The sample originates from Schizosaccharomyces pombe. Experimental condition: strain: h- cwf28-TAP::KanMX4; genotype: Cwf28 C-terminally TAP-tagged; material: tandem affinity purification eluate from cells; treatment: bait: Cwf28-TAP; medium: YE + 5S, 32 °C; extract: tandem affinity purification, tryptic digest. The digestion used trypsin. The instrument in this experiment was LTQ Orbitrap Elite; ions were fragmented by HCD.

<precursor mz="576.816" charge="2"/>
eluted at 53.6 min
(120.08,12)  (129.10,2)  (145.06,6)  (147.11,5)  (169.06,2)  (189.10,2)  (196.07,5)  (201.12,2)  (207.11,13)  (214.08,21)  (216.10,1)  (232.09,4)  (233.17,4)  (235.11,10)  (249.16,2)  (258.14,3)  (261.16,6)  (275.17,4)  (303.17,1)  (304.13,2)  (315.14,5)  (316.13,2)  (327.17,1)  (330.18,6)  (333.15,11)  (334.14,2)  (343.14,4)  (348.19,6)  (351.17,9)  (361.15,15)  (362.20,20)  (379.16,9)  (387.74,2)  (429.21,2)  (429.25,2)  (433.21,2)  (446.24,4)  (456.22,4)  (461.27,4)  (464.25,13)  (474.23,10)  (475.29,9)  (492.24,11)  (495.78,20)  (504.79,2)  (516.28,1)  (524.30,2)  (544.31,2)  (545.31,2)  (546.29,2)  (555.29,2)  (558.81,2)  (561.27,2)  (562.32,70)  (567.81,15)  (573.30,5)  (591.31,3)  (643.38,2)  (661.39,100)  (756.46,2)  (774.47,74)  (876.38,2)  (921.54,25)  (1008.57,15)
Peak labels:
| m/z | ion |
|---|---|
| 120.08 | immonium F |
| 129.10 | y1-H2O |
| 145.06 | b2 |
| 147.11 | y1 |
| 201.12 | int(SL) |
| 207.11 | int(SF-CO) |
| 214.08 | b3-H2O |
| 216.10 | int(SQ) |
| 232.09 | b3 |
| 233.17 | int(FL-CO) |
| 235.11 | int(SF) |
| 258.14 | y2-NH3 |
| 261.16 | int(FL) |
| 275.17 | y2 |
| 330.18 | int(SFL-H2O) |
| 348.19 | int(SFL) |
| 351.17 | a4 |
| 361.15 | b4-H2O |
| 362.20 | y3 |
| 379.16 | b4 |
| 387.74 | y7++ |
| 461.27 | y8++ |
| 464.25 | a5 |
| 474.23 | b5-H2O |
| 475.29 | y4 |
| 492.24 | b5 |
| 495.78 | y9-H2O++ |
| 504.79 | y9++ |
| 544.31 | y5-H2O |
| 562.32 | y5 |
| 567.81 | prec-H2O++ |
| 573.30 | b6-H2O |
| 591.31 | b6 |
| 643.38 | y6-H2O |
| 661.39 | y6 |
| 756.46 | y7-H2O |
| 774.47 | y7 |
| 921.54 | y8 |
| 1008.57 | y9 |
Putative peptide: GSSFLVSLSQK (confidence 99%)
Mods: none
Calculated monoisotopic mass: 1151.6186 Da
Share of listed intensity explained: 89%
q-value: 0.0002
From protein: Pre-mRNA-splicing factor sap114 (sap114, O13900)
Position in protein: 159-169
Organism: Schizosaccharomyces pombe
Neutral mass: 1151.617 Da
Order not shown by the fragments: G1-S2